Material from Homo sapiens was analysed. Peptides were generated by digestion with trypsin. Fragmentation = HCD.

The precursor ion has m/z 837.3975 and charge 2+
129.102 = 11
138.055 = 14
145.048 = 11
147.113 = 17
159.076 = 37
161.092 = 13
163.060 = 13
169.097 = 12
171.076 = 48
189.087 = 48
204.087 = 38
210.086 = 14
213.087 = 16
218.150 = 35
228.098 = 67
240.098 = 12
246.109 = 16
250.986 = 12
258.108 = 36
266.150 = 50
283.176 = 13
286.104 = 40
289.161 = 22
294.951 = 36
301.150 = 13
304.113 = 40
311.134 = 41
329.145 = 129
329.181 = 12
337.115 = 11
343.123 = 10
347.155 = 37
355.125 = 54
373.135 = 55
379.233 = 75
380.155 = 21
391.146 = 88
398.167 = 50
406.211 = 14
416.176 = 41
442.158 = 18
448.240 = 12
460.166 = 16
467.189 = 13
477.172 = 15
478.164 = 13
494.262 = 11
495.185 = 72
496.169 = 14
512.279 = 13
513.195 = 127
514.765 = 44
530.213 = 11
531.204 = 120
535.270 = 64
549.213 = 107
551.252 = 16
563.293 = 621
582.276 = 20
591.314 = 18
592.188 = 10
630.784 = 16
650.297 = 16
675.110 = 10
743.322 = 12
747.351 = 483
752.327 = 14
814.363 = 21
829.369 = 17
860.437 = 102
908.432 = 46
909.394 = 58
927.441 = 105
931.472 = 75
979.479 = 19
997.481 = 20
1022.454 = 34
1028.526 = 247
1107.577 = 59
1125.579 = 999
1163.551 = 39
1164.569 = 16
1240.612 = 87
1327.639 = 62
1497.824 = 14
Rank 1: ASSTSDPPALPDSTEAK (0.99)
Modified residues: none
Precursor error: +0.8 ppm
Backbone bonds with an ion: 14 of 16
Source protein: Mucin-20 (MUC20, Q8N307)
Location: 452-468
Organism: Homo sapiens
Neutral mass: 1672.780 Da
Labelled peaks: 1125.579 = y11, 563.293 = y11^2, 747.351 = y7, 1028.526 = y10, 329.145 = b4-H2O, 531.204 = b6-H2O, 549.213 = b6, 927.441 = b10, 860.437 = y8, 391.146 = STSD internal, 1240.612 = y12, 931.472 = y9, 379.233 = PPAL internal, 228.098 = b3-H2O, 535.270 = y5, 1327.639 = y13, 1107.577 = y11-H2O, 266.150 = PPA internal, 189.087 = ST internal, 171.076 = ST-H2O internal, 514.765 = y10^2, 416.176 = b5-H2O, 304.113 = TSD internal, 286.104 = TSD-H2O internal, 347.155 = b4, 159.076 = b2, 218.150 = y2, 814.363 = b9, 591.314 = PPALPD internal, 147.113 = y1, 246.109 = b3, 213.087 = DP internal, 650.297 = y6, 161.092 = ST-CO internal, 743.322 = b8, 169.097 = PA internal, 329.181 = y3-H2O, 448.240 = y4, 494.262 = PALPD internal, 530.213 = PDSTE internal, 129.102 = y1-H2O